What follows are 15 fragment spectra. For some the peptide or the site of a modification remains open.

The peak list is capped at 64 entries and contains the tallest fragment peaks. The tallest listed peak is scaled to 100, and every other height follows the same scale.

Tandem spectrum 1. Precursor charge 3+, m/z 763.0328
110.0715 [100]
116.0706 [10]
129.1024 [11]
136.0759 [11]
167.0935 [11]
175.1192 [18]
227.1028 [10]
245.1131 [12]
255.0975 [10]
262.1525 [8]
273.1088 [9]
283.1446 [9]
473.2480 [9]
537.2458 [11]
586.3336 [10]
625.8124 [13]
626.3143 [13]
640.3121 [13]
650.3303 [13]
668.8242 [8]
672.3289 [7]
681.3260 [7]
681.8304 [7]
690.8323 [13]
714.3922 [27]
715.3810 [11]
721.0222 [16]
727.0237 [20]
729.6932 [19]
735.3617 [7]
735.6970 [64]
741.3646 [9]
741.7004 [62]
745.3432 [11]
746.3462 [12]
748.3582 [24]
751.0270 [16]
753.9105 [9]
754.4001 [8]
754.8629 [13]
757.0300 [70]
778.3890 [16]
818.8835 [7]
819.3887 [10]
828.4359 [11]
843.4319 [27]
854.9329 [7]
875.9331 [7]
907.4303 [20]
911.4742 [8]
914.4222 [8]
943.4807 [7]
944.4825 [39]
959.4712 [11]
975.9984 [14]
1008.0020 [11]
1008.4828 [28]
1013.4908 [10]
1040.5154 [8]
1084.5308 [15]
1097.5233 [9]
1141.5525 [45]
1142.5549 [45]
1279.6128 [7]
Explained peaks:
110.07  H immonium
175.12  y1
262.15  y2
473.25  y4-CH4SO
537.25  y4
586.33  y5-CH4SO
640.31  b11++
650.33  y5
681.83  b12-H2O++
690.83  b12++
714.39  y6-CH4SO
741.70  p-CH4SO+++
746.35  b13-H2O++
757.03  p-H2O+++
778.39  y6
819.39  b14++
843.43  y7-CH4SO
875.93  b15++
907.43  y7
944.48  y8-CH4SO
1008.48  y8
1013.49  b17++
1142.55  b10
1279.61  b11
Top candidate: (+43.01)-TEELNREVAGHTEQLQM(+15.99)SR, probability 30%

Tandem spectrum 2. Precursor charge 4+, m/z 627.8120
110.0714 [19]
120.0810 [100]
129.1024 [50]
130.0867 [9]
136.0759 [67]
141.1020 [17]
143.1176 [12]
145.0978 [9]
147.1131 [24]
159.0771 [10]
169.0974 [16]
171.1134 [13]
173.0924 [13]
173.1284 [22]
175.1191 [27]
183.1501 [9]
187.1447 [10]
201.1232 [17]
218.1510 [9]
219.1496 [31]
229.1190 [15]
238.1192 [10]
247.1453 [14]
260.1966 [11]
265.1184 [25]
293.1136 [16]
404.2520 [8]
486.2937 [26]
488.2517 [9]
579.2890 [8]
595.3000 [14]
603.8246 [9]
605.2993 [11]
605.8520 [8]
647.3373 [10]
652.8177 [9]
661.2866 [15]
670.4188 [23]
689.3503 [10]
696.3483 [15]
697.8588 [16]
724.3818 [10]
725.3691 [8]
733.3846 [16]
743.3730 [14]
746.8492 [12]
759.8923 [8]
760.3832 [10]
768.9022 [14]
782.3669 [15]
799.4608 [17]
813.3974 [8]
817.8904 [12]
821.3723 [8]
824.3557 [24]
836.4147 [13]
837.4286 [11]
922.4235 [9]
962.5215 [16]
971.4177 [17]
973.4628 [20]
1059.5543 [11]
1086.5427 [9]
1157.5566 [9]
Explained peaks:
120.08  F immonium
129.10  y1-H2O
130.09  y1-NH3
147.11  y1
219.15  a2
247.15  b2
404.25  y3
488.25  b5-H2O
603.82  y10-H3PO4++
647.34  y11-H3PO4++
652.82  y10++
697.86  y12-H3PO4++
733.38  y13-H3PO4++
743.37  b8-H2O
746.85  y12++
768.90  y14-H3PO4++
782.37  y13++
817.89  y14++
1059.55  y9-H3PO4
1157.56  y9
Top candidate: VFTASPASIAATSFS(+79.97)EDTLKKEK, probability 65%; alternatively VFTASPASIAATSFSEDT(+79.97)LKKEK, probability 20%
Too few site-determining ions to place the modification firmly.

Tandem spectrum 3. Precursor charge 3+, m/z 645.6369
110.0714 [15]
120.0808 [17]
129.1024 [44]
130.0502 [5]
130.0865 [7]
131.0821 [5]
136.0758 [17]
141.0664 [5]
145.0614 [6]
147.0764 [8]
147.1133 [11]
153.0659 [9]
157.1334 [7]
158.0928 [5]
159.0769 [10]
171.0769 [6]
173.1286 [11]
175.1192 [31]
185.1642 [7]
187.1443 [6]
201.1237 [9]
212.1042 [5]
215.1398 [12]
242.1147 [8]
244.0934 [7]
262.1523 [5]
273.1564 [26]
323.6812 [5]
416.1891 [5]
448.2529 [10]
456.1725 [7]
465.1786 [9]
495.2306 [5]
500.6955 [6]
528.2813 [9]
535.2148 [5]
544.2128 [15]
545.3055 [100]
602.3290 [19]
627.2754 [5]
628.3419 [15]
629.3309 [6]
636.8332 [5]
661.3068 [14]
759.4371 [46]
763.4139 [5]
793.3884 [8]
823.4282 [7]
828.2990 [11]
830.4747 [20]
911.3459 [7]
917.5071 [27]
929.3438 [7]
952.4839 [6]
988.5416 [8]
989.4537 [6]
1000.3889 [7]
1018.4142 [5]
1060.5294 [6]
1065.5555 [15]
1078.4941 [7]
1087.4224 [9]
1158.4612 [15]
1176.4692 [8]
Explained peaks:
120.08  F immonium
131.08  AS-CO internal
141.07  AS-H2O internal
145.06  b2
158.09  y1-NH3
159.08  AS internal
175.12  y1
187.14  IT-CO internal
215.14  IT internal
262.15  y2
273.16  y5++
323.68  y6++
448.25  y4
465.18  b9-H2O++
500.70  b10-H2O++
528.28  y5-NH3
544.21  b11-H2O++
545.31  y5
628.34  y6-H2O
629.33  y6-NH3
661.31  b7-H3PO4
759.44  y7
828.30  b8-H2O
830.47  y8
917.51  y9
988.54  y10
1000.39  b10-H2O
1078.49  b12-H3PO4
1087.42  b11-H2O
1158.46  b12-H2O
1176.47  b12
Top candidate: SGGSRS(+79.97)FSTASAITPSVSR, probability 45%; alternatively SGGS(+79.97)RSFSTASAITPSVSR, probability 40%; alternatively SGGSRSFS(+79.97)TASAITPSVSR, probability 5%
Too few site-determining ions to place the modification firmly.

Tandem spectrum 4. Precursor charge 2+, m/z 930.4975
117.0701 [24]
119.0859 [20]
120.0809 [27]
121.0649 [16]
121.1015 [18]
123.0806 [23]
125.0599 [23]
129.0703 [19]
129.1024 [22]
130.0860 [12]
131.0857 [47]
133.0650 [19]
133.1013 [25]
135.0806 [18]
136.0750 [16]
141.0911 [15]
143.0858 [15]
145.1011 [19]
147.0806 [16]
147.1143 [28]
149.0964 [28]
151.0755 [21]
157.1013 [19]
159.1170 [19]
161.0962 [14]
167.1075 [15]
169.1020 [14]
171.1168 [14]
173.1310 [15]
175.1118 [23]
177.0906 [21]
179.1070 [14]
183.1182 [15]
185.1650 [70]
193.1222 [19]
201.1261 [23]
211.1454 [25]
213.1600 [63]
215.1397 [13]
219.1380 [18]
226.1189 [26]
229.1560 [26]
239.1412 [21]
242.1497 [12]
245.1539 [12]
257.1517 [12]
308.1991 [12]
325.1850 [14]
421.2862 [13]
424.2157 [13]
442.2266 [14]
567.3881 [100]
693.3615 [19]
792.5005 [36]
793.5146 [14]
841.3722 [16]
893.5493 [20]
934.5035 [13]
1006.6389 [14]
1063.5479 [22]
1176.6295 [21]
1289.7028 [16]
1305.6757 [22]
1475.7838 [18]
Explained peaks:
129.10  y1-H2O
130.09  y1-NH3
147.11  y1
229.16  a2
239.14  b2-H2O
257.15  b2
424.22  b4-H2O
442.23  b4
693.36  y6
934.50  y8
1063.55  y9
1176.63  y10
1305.68  y11
1475.78  y13
Top candidate: (+42.01)-TLQGLEIELQSQLSMK, probability 40%; alternatively (+42.01)-TIQGLEIELQSQLSMK, probability 40%
The sequence fits with Ile and with Leu.

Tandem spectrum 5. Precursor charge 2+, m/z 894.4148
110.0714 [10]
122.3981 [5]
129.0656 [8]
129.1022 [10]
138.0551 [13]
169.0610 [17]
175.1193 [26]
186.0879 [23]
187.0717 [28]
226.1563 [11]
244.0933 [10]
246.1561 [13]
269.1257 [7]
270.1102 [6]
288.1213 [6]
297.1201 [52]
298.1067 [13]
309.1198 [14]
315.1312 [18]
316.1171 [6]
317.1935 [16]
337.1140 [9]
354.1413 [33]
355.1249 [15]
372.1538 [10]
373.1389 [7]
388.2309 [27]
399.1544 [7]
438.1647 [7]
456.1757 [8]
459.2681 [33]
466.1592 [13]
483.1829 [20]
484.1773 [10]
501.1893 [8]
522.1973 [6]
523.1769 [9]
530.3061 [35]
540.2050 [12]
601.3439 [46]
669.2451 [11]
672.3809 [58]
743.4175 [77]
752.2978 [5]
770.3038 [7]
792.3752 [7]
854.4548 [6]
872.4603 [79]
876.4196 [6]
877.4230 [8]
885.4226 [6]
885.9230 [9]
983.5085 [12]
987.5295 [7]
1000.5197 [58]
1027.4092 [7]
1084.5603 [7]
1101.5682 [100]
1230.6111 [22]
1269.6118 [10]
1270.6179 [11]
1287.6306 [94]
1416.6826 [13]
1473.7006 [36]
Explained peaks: no assignments
Top candidate: no confident match

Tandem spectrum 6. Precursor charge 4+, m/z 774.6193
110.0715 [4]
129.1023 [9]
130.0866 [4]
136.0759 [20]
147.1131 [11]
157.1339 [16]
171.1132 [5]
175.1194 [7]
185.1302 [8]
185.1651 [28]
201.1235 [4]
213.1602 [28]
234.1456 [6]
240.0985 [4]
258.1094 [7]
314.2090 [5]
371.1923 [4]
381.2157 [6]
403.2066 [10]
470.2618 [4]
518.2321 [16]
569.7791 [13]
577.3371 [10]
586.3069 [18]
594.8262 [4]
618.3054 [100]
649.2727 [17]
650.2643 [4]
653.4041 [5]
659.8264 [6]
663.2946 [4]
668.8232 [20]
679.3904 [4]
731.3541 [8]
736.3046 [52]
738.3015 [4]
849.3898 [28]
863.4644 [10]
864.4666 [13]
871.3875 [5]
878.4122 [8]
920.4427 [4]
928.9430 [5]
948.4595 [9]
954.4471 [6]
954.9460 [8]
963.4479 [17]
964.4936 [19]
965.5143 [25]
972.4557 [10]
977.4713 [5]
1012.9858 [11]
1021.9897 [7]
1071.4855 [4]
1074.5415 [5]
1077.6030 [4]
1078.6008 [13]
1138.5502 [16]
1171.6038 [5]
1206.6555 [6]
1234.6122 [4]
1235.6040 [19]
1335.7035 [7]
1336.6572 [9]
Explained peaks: no assignments
Top candidate: no peptide assigned

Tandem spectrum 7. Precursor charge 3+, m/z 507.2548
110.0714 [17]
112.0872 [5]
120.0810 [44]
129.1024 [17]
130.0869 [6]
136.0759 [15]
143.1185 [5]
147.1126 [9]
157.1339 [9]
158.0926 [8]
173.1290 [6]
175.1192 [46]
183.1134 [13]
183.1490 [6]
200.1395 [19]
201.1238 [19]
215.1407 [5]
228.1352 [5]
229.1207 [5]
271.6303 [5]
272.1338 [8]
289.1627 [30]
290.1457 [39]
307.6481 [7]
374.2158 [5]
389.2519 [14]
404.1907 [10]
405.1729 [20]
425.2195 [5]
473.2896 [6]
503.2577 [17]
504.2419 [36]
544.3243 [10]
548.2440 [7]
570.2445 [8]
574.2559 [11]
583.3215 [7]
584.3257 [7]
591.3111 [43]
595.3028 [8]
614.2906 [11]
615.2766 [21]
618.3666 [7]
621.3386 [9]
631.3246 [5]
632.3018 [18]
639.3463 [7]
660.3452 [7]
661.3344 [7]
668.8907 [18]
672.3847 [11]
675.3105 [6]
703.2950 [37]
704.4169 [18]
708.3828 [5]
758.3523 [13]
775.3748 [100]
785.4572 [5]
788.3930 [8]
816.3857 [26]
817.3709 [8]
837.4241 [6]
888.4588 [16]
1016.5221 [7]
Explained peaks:
112.09  R-NH3 immonium
120.08  F immonium
158.09  y1-NH3
175.12  y1
200.14  a2
201.12  DL-CO internal
228.14  b2
229.12  DL internal
272.13  y2-H2O
290.15  y2
307.65  y5-H2O++
405.17  y3
504.24  y4
548.24  REFD internal
614.29  y5-H2O
615.28  y5-NH3
632.30  y5
660.35  b5
758.35  b6-NH3
775.37  b6
888.46  b7
1016.52  b8
Top candidate: NLREFDLQVDN(+0.98)R, probability 98%

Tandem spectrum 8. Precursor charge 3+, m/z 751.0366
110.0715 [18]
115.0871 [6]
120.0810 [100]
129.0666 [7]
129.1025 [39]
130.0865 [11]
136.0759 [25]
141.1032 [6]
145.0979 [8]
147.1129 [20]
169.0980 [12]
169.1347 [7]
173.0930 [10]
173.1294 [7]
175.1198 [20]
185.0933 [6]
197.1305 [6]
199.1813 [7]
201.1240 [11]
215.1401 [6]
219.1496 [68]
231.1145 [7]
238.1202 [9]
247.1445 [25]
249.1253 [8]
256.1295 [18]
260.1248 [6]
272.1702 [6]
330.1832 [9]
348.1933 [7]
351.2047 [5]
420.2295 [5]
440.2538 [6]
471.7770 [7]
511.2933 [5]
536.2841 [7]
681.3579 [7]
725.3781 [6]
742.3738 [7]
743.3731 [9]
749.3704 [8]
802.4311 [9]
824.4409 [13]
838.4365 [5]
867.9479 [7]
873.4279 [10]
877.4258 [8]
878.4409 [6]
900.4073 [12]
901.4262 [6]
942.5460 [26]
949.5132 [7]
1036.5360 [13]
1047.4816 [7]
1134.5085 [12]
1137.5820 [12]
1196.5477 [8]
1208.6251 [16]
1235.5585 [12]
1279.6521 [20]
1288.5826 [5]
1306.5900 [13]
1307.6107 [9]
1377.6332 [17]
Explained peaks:
120.08  F immonium
129.10  y1-H2O
130.09  y1-NH3
141.10  PA-CO internal
145.10  TA-CO internal
147.11  y1
169.10  PA internal
173.09  TA internal
173.13  SI-CO internal
185.09  SP internal
201.12  SI internal
219.15  a2
231.11  FT-H2O internal
238.12  ASP-H2O internal
247.14  b2
249.13  FT internal
256.13  ASP internal
260.12  TAS internal
330.18  b3-H2O
348.19  b3
440.25  PASIA internal
743.37  b8-H2O
802.43  y7-H3PO4
824.44  y16-H3PO4++
867.95  y17-H3PO4++
873.43  y16++
900.41  y7
1036.54  y9-H3PO4
1047.48  y8
1134.51  y9
1137.58  y10-H3PO4
1208.63  y11-H3PO4
1235.56  y10
1279.65  y12-H3PO4
1288.58  y11-H2O
1306.59  y11
1377.63  y12
Top candidate: VFTASPASIAATSFSEDT(+79.97)LKK, probability 50%; alternatively VFTASPASIAATSFS(+79.97)EDTLKK, probability 45%
Too few site-determining ions to place the modification firmly.

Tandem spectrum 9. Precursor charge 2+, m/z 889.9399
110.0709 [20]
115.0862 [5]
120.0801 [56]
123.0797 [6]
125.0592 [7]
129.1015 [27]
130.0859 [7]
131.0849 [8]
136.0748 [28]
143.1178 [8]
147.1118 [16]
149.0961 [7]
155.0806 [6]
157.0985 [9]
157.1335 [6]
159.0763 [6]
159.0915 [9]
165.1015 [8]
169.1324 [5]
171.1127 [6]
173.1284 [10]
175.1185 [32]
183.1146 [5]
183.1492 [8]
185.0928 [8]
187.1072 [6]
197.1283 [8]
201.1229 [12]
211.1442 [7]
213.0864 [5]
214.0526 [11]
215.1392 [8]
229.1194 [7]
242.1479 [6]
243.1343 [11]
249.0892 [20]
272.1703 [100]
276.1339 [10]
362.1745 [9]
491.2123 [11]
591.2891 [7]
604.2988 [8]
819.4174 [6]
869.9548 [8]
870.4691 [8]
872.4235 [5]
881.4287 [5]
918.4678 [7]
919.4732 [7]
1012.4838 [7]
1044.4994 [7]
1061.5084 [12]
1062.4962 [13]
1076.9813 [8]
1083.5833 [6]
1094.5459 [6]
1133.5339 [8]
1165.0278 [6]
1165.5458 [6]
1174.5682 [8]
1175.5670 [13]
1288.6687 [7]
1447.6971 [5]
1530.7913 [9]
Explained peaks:
120.08  F immonium
175.12  y1
185.09  b2-CH4SO
201.12  IN(+0.98)-CO internal
213.09  DP internal
215.14  LE-CO internal
229.12  IN(+0.98) internal
242.15  QL internal
243.13  LE internal
249.09  b2
272.17  y2
362.17  b3
491.21  b4
591.29  y5
604.30  b5
881.43  p-NH3++
1062.50  y9
1175.57  y10
1288.67  y11
1530.79  y13
Top candidate: TM(+15.99)LELIN(+0.98)QLDGFDPR, probability 65%; alternatively TM(+15.99)LELINQ(+0.98)LDGFDPR, probability 30%
Too few site-determining ions to place the modification firmly.

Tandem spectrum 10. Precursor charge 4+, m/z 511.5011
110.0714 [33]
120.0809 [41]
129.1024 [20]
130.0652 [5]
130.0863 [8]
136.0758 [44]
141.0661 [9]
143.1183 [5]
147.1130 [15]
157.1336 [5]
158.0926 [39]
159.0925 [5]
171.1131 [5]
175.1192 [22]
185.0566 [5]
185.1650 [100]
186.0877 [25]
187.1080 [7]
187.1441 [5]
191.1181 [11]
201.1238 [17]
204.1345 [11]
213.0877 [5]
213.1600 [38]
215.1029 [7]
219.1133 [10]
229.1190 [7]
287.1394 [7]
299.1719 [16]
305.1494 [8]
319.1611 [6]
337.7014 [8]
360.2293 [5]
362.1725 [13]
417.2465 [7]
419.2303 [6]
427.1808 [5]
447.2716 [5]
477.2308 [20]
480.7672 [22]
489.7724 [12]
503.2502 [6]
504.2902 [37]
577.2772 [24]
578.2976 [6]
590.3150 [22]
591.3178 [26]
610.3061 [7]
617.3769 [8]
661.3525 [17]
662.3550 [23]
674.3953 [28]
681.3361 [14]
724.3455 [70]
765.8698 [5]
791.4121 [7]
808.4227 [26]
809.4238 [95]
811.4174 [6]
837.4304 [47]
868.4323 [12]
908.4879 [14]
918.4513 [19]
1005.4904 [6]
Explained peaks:
110.07  H immonium
129.10  y1-H2O
130.09  y1-NH3
147.11  y1
159.09  W immonium
187.11  a2
215.10  b2
503.25  y8++
765.87  y13++
811.42  y6
868.43  y7
1005.49  y8
Top candidate: VDINAPDVDVHGPDW(+15.99)HLK, probability 25%; alternatively VDINAPDVDVHGP(+15.99)DWHLK, probability 5%; alternatively VDINAPDVDVHGPDWH(+15.99)LK, probability 5%
Too few site-determining ions to place the modification firmly.

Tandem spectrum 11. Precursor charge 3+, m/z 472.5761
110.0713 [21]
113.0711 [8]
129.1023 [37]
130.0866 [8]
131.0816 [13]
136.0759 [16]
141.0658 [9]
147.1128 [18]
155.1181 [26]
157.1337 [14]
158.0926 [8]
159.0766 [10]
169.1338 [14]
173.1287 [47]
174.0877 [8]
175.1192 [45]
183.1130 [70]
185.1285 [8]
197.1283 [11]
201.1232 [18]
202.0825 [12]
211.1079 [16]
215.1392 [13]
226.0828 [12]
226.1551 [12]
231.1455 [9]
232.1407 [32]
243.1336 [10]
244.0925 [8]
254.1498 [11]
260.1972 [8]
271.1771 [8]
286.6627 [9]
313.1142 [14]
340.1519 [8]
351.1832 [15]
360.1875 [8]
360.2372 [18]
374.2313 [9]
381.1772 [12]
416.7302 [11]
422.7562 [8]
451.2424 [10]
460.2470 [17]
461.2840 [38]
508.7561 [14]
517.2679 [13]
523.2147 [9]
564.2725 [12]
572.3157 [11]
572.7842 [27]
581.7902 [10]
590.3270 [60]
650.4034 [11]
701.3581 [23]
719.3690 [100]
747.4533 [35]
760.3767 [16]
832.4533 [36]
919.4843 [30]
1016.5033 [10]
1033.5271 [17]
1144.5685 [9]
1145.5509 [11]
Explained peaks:
131.08  a2
141.07  b2-H2O
158.09  y1-NH3
159.08  b2
173.13  SL-CO internal
174.09  NS-CO internal
175.12  y1
183.11  SL-H2O internal
201.12  SL internal
202.08  NS internal
215.14  LE-CO internal
226.08  E(-18.01)N internal
231.15  y4++
232.14  y2
243.13  LE internal
254.15  b3-H2O
286.66  y5-H2O++
313.11  E(-18.01)NS internal
351.18  y6-H2O++
360.19  y6++
360.24  y3
416.73  y7++
451.24  y8-H2O++
460.25  y8++
461.28  y4
508.76  y9-NH3++
517.27  y9++
564.27  y10-NH3++
572.32  y5-H2O
572.78  y10++
590.33  y5
701.36  y6-H2O
719.37  y6
832.45  y7
919.48  y8
1016.50  y9-NH3
1033.53  y9
1144.57  y10
Top candidate: ASLE(-18.01)NSLEETKGR, probability 80%; alternatively AS(-18.01)LENSLEETKGR, probability 10%
Too few site-determining ions to place the modification firmly.

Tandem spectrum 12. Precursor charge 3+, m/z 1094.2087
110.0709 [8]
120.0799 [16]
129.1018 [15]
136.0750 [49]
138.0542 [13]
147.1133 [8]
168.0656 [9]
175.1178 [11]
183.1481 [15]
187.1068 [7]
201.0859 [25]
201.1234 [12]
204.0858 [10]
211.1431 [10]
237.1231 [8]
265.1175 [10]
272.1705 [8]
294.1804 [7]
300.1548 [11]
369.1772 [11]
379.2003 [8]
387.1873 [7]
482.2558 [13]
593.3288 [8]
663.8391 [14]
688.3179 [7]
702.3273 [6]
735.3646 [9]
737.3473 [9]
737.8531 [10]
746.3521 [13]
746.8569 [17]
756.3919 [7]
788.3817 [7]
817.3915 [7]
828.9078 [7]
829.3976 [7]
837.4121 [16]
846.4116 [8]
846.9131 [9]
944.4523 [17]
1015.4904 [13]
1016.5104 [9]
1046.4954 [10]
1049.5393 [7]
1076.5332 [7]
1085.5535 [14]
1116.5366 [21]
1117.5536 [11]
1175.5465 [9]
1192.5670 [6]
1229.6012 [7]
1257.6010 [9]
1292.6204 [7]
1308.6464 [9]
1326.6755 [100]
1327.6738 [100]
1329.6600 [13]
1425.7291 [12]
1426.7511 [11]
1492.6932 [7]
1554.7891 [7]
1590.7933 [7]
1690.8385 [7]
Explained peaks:
129.10  y1-H2O
136.08  Y immonium
147.11  y1
183.15  PL-CO internal
187.11  VS internal
201.09  b2
201.12  SI internal
211.14  PL internal
237.12  TY-CO internal
265.12  TY internal
300.15  b3
369.18  b4-H2O
379.20  y3
387.19  b4
482.26  b5-H2O
593.33  y5
663.84  y12++
702.33  b13-NH3++
737.35  b14-H2O++
737.85  b14-H2O++ 13C
746.35  b14++
746.86  b14++ 13C
756.39  y6
837.41  b16-H2O++
846.41  b16++
846.91  b16++ 13C
944.45  y8
1015.49  y9
1116.54  y10
1229.60  a12
1257.60  b12
1326.68  y12
1327.67  y12 13C
1425.73  y13
Top candidate: AEVSIQNNKDGTYAVTYVPLTAGMYTLTMK as its M+1 isotope, probability 30%; alternatively AEVSIQNN(+0.98)KDGTYAVTYVPLTAGMYTLTMK, probability 10%; alternatively AEVSIQN(+0.98)NKDGTYAVTYVPLTAGMYTLTMK, probability 10%

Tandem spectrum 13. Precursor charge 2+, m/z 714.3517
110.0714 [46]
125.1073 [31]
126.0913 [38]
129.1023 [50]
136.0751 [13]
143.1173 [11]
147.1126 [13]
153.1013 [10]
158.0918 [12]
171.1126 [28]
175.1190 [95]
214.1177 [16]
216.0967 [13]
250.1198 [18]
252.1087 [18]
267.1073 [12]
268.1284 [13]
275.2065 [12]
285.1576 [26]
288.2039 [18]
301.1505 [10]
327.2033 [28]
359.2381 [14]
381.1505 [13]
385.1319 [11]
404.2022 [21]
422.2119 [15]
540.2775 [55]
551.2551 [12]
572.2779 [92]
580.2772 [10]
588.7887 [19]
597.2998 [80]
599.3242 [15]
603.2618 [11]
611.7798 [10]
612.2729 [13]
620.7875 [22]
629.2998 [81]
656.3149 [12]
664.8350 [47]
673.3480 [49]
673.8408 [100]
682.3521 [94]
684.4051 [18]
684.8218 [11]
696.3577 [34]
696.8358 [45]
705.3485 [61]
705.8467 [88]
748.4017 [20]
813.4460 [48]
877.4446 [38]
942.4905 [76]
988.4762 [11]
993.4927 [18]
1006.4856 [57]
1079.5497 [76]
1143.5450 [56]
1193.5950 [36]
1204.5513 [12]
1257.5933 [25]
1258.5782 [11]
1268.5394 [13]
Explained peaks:
110.07  H immonium
143.12  a1
158.09  y1-NH3
171.11  b1
175.12  y1
252.11  NH internal
267.11  HE internal
268.13  b2-NH3
285.16  b2
288.20  y2
359.24  y3
381.15  NHE internal
404.20  b3-H2O
422.21  b3
540.28  y9-CH4SO++
551.26  b4
572.28  y9++
597.30  y10-CH4SO++
620.79  y10-NH3++
629.30  y10++
682.35  p-CH4SO++
684.41  y6-CH4SO
705.35  p-H2O++
705.85  p-NH3++
748.40  y6
813.45  y7-CH4SO
877.44  y7
942.49  y8-CH4SO
988.48  y8-H2O
1006.49  y8
1079.55  y9-CH4SO
1143.55  y9
1193.60  y10-CH4SO
1257.59  y10
Top candidate: (+42.01)-KNHEEEM(+15.99)LALR, probability 90%

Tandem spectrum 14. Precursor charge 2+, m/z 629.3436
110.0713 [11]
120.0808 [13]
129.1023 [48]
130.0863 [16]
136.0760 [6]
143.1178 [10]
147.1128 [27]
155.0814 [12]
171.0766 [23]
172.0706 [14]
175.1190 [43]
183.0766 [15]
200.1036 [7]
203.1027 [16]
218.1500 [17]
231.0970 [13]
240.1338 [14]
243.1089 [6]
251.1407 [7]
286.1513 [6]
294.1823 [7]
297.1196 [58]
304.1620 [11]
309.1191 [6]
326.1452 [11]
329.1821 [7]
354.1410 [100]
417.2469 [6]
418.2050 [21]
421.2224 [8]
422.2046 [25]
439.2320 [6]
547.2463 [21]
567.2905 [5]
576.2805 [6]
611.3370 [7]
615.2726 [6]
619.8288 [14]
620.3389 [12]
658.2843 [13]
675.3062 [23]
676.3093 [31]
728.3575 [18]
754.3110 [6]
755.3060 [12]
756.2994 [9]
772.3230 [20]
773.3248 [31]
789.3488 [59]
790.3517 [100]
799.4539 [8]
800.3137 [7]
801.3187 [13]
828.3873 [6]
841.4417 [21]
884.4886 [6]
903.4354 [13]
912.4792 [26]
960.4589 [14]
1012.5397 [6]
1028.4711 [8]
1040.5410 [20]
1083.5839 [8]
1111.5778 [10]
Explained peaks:
129.10  y1-H2O
130.09  y1-NH3
147.11  y1
183.08  b2-H2O
218.15  y2
329.18  y3-NH3
417.25  y4
421.22  b7++
615.27  b5
620.34  p-H2O++
728.36  b6
841.44  b7
884.49  a8
912.48  b8
1012.54  a9
1040.54  b9
1083.58  a10
1111.58  b10
Top candidate: (+42.01)-ASREEILAQAK, probability 40%

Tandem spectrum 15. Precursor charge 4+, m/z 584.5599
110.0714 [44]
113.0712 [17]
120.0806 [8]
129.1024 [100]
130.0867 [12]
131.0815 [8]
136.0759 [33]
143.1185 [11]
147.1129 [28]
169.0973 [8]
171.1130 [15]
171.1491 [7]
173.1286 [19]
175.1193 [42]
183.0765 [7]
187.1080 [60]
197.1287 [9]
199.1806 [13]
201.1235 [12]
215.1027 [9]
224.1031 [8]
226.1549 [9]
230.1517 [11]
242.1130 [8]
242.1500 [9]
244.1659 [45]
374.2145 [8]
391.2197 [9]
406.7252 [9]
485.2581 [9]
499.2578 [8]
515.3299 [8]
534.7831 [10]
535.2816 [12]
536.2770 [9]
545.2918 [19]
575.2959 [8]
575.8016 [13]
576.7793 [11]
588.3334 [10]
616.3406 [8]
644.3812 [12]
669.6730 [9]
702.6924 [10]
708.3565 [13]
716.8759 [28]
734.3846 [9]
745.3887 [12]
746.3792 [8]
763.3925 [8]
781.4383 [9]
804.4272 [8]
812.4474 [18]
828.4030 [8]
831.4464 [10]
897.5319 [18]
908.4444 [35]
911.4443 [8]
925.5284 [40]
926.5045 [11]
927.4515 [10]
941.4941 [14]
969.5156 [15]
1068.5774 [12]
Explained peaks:
110.07  H immonium
175.12  y1
230.15  b2
391.22  y6++
485.26  y8++
515.33  y4
534.78  y9++
535.28  y9++ 13C
575.30  b5
644.38  y5
669.67  y17+++
702.69  y18+++
745.39  y19+++
781.44  y6
831.45  y14++
908.44  b8-H2O
969.52  y8
1068.58  y9
Top candidate: TKVMDVHDGK(+57.02)VVSTHEQVLR, probability 45%; alternatively TKVMDVH(+57.02)DGKVVSTHEQVLR, probability 25%
Too few site-determining ions to place the modification firmly.

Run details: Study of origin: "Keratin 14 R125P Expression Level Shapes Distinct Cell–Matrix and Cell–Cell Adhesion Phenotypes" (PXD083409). Taxon: Homo sapiens. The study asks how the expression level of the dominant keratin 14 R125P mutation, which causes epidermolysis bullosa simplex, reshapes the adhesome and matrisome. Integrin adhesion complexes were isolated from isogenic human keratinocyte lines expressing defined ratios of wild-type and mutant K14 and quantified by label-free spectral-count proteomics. Cells grown 72 h, crosslinked with DTBP, lysed in RIPA, cell bodies washed off, adhesion complexes scraped, acetone-precipitated, in-gel trypsin digested; nanoLC-MS/MS (UltiMate 3000, Q Exactive HF, 60 min gradient), Mascot/Scaffold spectral counting. The proteins underwent trypsin digestion. Instrument = Q Exactive HF.